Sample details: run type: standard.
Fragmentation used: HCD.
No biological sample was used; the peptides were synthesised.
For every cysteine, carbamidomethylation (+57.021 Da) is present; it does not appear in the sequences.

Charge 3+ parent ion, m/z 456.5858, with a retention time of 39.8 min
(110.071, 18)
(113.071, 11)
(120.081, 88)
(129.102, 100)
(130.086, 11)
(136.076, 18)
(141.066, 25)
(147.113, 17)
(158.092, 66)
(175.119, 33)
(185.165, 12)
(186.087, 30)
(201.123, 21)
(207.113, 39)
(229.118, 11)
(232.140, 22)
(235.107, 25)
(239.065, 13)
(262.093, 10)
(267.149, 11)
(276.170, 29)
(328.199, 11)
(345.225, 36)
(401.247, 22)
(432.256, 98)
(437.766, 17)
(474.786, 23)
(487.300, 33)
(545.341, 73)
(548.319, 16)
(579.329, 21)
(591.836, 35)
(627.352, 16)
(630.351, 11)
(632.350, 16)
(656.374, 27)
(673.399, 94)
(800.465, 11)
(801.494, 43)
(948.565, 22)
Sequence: NASFFKQLSLGR
Assignment confidence: 99%
Modifications: none
Formula: C62H98N18O17
Monoisotopic mass: 1366.7357 Da
Explained intensity: 70%
Observed mass: 1366.736 Da
Residues whose order the peaks leave open: none
Ion assignments:
432.256,y4
673.399,y6
120.081,F immonium
545.341,y5
158.092,a2
801.494,y7
207.113,internal-SF-CO
345.225,y3
591.836,y10++
175.119,y1
186.087,b2
276.170,internal-FK
656.374,y6-NH3
235.107,internal-SF
474.786,y8++
232.140,y2
948.565,y8
401.247,y7++
201.123,internal-LS
548.319,y9++
627.352,y11++
328.199,y3-NH3